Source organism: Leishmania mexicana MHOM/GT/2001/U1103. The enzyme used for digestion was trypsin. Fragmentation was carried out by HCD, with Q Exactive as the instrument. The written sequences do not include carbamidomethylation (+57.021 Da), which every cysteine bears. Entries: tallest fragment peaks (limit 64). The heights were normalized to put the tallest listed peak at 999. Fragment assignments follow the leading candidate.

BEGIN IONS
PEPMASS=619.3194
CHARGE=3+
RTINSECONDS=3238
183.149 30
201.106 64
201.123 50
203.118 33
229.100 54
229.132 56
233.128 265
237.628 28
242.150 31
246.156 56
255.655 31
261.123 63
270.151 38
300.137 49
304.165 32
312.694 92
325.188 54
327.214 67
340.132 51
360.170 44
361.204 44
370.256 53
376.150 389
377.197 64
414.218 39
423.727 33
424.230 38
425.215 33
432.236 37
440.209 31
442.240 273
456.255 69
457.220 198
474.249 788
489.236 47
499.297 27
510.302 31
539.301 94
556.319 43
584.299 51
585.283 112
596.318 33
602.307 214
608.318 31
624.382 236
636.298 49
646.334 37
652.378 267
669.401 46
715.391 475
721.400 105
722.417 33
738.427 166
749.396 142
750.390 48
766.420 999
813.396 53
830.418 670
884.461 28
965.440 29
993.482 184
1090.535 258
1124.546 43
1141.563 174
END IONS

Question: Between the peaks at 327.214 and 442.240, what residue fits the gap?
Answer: With a residue mass of 115.027, aspartate (D) matches the gap of 115.026.

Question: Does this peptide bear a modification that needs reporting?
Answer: No.

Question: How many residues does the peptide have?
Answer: 16 residues long.

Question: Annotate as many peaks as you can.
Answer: 246.156 (y2) | 377.197 (y3) | 474.249 (y4) | 237.628 (y4^2) | 602.307 (y5) | 715.391 (y6) | 830.418 (y7) | 993.482 (y8) | 1090.535 (y9) | 327.214 (b3) | 442.240 (b4) | 270.151 (b5^2) | 652.378 (b6) | 766.420 (b7) | 432.236 (b8^2) | 1141.563 (b10) | 229.132 (y2-NH3) | 360.170 (y3-NH3) | 457.220 (y4-NH3) | 585.283 (y5-NH3) | 813.396 (y7-NH3) | 424.230 (b4-H2O) | 425.215 (b4-NH3) | 749.396 (b7-NH3) | 423.727 (b8-NH3^2) | 1124.546 (b10-NH3) | 624.382 (a6) | 738.427 (a7) | 201.106 (internal PM-CO) | 229.100 (internal PM) | 233.128 (internal PY-CO) | 242.150 (internal LQ) | 261.123 (internal PY) | 300.137 (internal PMA) | 325.188 (internal PLN) | 376.150 (internal PYD) | 489.236 (internal PYDL)

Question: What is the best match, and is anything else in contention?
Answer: GIRDPLNPYDLQPMAR
Confidence: 99%

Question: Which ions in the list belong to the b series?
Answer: b3, b4, b5, b6, b7, b8 and b10.

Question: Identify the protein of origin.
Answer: Dynein heavy chain (LMXM_28_2880, E9B0B0), residues 235 to 250.